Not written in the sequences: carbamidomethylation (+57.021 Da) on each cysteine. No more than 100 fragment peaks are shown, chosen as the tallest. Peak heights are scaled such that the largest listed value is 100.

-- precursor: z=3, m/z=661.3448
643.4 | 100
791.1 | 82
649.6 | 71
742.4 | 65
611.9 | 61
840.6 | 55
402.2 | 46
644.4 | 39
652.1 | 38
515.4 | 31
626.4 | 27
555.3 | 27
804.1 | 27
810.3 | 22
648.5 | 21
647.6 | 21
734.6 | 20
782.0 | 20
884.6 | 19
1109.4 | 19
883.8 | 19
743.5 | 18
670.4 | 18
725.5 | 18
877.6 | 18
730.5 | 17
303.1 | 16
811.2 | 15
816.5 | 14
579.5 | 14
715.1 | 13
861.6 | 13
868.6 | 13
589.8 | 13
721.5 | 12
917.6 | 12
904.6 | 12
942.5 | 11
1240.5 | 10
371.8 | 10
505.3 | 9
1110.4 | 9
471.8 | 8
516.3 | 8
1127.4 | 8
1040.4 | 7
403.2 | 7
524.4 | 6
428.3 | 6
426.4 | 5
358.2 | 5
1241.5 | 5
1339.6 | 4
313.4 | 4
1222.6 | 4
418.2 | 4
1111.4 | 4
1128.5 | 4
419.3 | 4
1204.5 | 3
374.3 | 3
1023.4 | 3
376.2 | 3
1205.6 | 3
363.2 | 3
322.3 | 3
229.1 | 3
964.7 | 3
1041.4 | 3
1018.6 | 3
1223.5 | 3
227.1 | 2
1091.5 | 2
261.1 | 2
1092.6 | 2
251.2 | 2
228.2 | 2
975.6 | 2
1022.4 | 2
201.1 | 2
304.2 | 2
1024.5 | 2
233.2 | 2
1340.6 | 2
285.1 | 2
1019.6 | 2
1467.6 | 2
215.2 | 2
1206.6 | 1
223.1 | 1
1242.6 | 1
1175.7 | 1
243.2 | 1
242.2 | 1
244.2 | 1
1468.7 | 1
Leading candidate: unknown

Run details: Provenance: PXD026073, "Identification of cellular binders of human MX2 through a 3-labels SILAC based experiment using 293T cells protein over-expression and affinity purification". The biological material was derived from Homo sapiens. Sample conditions: strain: 293T; material: cell lysate; extract: streptavidin affinity purification. Proteolytic enzyme: trypsin. Spectra from LTQ Orbitrap Velos. MS2 resolution: low (0.5 m/z tolerance).